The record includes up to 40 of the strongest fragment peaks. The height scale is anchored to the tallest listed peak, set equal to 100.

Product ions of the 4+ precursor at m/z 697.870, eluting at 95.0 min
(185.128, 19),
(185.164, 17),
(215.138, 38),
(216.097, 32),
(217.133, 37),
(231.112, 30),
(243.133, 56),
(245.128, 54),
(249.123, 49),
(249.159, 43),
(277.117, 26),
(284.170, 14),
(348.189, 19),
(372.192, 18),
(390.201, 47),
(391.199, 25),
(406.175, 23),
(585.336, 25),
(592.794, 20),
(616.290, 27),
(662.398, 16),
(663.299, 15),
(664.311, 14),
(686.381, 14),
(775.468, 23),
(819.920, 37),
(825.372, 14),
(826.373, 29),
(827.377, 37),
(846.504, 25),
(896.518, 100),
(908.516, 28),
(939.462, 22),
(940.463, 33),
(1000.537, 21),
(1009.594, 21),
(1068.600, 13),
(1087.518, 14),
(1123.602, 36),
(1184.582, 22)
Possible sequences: unknown
Observed mass: 2787.451 Da

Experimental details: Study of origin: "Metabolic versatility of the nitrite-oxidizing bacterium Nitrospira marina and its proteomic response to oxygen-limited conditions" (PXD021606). The sample was sourced from Nitrospira marina Nb-295. Experimental condition: strain: Nb-295; material: cells. Proteolysis: trypsin. Recorded on Q Exactive.